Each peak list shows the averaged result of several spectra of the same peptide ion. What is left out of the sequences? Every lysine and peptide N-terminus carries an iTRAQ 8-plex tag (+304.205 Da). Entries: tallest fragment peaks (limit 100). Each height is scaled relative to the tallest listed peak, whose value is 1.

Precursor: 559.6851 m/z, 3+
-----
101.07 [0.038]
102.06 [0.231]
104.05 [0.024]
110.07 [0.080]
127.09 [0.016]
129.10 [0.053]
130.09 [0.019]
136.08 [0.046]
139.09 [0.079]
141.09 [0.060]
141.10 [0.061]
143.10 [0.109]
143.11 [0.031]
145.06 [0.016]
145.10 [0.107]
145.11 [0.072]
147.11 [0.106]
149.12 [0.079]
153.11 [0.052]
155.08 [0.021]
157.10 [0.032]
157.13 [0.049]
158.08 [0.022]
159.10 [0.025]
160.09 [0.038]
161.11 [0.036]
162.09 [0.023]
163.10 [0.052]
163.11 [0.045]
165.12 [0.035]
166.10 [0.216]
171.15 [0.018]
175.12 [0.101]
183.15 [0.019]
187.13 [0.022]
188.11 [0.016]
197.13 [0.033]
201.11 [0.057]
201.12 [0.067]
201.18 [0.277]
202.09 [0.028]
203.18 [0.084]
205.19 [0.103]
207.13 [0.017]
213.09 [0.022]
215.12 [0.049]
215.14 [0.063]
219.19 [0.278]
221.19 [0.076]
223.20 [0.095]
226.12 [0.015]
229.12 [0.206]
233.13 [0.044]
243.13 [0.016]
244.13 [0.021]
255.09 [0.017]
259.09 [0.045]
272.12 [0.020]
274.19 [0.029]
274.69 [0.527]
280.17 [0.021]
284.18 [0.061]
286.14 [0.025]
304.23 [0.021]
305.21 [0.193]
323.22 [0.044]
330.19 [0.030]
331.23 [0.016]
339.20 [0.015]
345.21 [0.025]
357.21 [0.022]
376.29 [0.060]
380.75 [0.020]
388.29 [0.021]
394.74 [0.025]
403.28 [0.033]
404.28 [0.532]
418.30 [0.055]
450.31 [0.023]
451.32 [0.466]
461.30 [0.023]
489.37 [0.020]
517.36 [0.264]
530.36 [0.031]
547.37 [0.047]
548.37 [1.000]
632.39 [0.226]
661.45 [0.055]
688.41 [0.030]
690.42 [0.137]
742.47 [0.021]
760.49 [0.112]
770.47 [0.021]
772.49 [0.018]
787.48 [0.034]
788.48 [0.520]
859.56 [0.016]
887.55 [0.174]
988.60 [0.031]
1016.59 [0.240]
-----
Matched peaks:
451.32	y1+ +K
548.37	y2+ +P
274.69	y2++
661.45	y3+ +L
331.23	y3++
404.28	b1+ +V
517.36	b2+ +I
632.39	b3+ +N[+0.9840]
788.48	b5+ +GV
887.55	b6+ +V
1016.59	b7+ +E
530.36	y2-H2O+
772.49	y4-H2O+
770.47	b5-H2O+
376.29	a1+
489.37	a2+
760.49	a5+
859.56	a6+
988.60	a7+
129.10	internal GV-CO
157.10	internal GV
201.12	internal IN[+0.9840]-CO
215.14	internal EL-CO
229.12	internal IN[+0.9840]
243.13	internal EL
272.12	internal N[+0.9840]GV
286.14	internal IN[+0.9840]G
102.06	imm E
305.21	intact tag
Assignment: VIN[+0.9840]GVVELPK
Probability: 99%
Alternative assignments: none close
Modifications: deamidation on N3
Molecular formula: C63[13C]14H133N17[15N]2O21
Residues whose order the peaks leave open: G4-V5

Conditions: organism=Escherichia coli. The fragments were produced by HCD.